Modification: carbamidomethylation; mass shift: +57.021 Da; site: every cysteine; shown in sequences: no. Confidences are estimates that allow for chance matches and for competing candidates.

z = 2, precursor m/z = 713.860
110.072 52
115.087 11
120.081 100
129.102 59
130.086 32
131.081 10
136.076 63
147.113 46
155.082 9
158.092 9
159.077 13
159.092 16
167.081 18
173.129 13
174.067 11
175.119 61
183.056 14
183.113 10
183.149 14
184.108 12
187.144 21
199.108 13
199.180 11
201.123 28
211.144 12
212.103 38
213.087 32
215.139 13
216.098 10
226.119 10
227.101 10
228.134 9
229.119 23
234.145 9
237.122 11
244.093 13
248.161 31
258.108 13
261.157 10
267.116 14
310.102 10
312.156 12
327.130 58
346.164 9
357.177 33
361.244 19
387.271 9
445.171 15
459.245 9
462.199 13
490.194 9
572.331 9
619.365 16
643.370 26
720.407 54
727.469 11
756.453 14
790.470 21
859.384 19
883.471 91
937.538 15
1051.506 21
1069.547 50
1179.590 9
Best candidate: PNDYFTNTILTK
Estimated confidence: 0.90
Runners-up: none
Formula: C65H99N15O21 | Share of listed intensity explained: 36% | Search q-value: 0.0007 | Neutral mass: 1425.705 Da | Termini: one end was not made by the enzyme | Order not fixed by the main ion series: P1-N2, T6-I9
Peak assignments:
110.072 52 n/a
115.087 11 n/a
120.081 100 immonium F
129.102 59 y1-H2O
130.086 32 y1-NH3
131.081 10 n/a
136.076 63 immonium Y
147.113 46 y1
155.082 9 n/a
158.092 9 n/a
159.077 13 n/a
159.092 16 n/a
167.081 18 n/a
173.129 13 n/a
174.067 11 n/a
175.119 61 n/a
183.056 14 n/a
183.113 10 n/a
183.149 14 n/a
184.108 12 a2
187.144 21 n/a
199.108 13 n/a
199.180 11 n/a
201.123 28 n/a
211.144 12 n/a
212.103 38 b2
213.087 32 n/a
215.139 13 n/a
216.098 10 n/a
226.119 10 n/a
227.101 10 n/a
228.134 9 n/a
229.119 23 n/a
234.145 9 n/a
237.122 11 n/a
244.093 13 n/a
248.161 31 y2
258.108 13 n/a
261.157 10 n/a
267.116 14 n/a
310.102 10 b3-NH3
312.156 12 n/a
327.130 58 b3
346.164 9 n/a
357.177 33 n/a
361.244 19 y3
387.271 9 n/a
445.171 15 n/a
459.245 9 n/a
462.199 13 a4
490.194 9 b4
572.331 9 n/a
619.365 16 n/a
643.370 26 n/a
720.407 54 n/a
727.469 11 n/a
756.453 14 n/a
790.470 21 y7
859.384 19 n/a
883.471 91 n/a
937.538 15 y8
1051.506 21 n/a
1069.547 50 n/a
1179.590 9 n/a
Likely co-fragmented peptide: LDQWYTTMLVR (2+, m/z 713.36): 175.119 y1, 229.119 b2, 357.177 b3, 387.271 y3, 720.407 y6, 883.471 y7, 1069.547 y8

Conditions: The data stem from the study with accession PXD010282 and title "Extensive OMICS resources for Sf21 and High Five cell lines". Species in the dataset: Spodoptera frugiperda and Trichoplusia ni. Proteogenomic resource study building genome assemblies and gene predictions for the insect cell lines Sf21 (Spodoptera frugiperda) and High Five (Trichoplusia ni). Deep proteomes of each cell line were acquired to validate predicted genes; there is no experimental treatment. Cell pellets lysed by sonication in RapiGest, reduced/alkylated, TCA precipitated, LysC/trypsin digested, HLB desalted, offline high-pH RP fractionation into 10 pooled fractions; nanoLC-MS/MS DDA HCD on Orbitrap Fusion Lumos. The sample: strain: Sf21; material: cells; extract: tryptic peptides, high pH reversed-phase prefractionated; method: MaxQuant Andromeda peak list, HCD FTMS. Proteins were subjected to digestion with trypsin. Fragments with a clear isotope pattern were recalculated as singly charged ions.